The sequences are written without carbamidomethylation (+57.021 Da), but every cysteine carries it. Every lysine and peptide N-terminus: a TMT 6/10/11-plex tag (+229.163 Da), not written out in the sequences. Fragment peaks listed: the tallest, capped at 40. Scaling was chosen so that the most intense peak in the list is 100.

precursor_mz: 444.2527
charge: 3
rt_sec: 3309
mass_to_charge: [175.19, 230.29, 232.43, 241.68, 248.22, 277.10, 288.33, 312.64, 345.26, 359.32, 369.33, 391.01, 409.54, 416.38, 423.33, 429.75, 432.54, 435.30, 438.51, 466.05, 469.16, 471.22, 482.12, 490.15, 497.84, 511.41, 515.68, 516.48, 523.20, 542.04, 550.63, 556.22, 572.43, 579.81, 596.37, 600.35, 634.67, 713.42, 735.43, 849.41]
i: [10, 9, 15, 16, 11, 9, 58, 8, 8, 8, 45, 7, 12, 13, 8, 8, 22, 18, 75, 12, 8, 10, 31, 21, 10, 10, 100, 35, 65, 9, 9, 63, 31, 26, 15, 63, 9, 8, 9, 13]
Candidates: {"LAGTYNIHGR": "99%"}
Modifications: only the fixed ones
Elemental formula: C56[13C]4H96N17[15N]O16
Error: +0.5 ppm
Explained intensity: 33%
Backbone bonds with an ion: 7 of 9
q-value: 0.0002
Taxon: Paratrimastix pyriformis
Precursor neutral mass: 1329.736 Da
Peak assignments:
| m/z | ion |
|---|---|
| 175.19 | y1+ |
| 232.43 | y2+ |
| 241.68 | y4++ |
| 359.32 | b5-H2O++ |
| 369.33 | y3+ |
| 416.38 | b6-H2O++ |
| 438.51 | prec-H2O+++ |
| 471.22 | b3+ |
| 482.12 | b7++ or y4+ |
| 550.63 | b8++ |
| 572.43 | b4+ |
| 596.37 | y5+ |
| 735.43 | b5+ |
| 849.41 | b6+ |

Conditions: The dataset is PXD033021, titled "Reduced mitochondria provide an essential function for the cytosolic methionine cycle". The sample originates from Paratrimastix pyriformis. The sample: material: cells; tmt channels: differential centrifugation subcellular fractions (LOPIT). For digestion, trypsin was used. Spectra were acquired by CID fragmentation; the instrument was Orbitrap Fusion. Fragment m/z values are accurate only to about 0.5.